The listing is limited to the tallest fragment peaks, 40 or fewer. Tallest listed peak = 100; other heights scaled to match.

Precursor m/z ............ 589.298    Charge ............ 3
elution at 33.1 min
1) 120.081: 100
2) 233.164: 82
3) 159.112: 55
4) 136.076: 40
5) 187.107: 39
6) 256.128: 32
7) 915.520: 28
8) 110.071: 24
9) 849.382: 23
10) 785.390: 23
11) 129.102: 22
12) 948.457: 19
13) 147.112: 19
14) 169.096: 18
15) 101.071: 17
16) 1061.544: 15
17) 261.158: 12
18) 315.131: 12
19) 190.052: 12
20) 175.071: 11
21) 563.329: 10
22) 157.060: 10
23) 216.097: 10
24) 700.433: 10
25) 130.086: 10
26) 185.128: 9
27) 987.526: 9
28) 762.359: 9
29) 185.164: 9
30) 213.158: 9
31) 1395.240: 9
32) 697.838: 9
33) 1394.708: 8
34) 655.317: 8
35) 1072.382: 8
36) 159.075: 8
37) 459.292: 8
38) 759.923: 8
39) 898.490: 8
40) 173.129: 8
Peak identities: 110.07 is imm H | 129.10 is y1-H2O | 130.09 is y1-NH3 | 147.11 is y1 | 159.11 is a2 | 169.10 is b2-H2O | 187.11 is b2 | 256.13 is b3-H2O | 762.36 is y6 | 785.39 is y7-CH4SO | 849.38 is y7 | 948.46 is y8 | 1061.54 is y9
Likeliest peptide: VSSVSSSALVSSLHM[+15.9949]MK
Match confidence: 0.50
Lower-ranked matches: VSSVSSSALVSSLHMM[+15.9949]K 0.35
The fragments leave the site open.
Protein: Coatomer subunit gamma-2 (COPG2, Q9UBF2) | Protein positions: 152-168 | Organism: Homo sapiens | Neutral mass: 1764.872 Da

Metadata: The sample is from Homo sapiens. Conditions of this sample: strain: 293FT; material: cells; genotype: Flag-TMEM216 expression; treatment: Flag pull-down, bait TMEM216; extract: anti-Flag affinity eluate, SDS-PAGE gel band. Digestion was done with trypsin. Acquired on Q Exactive with HCD.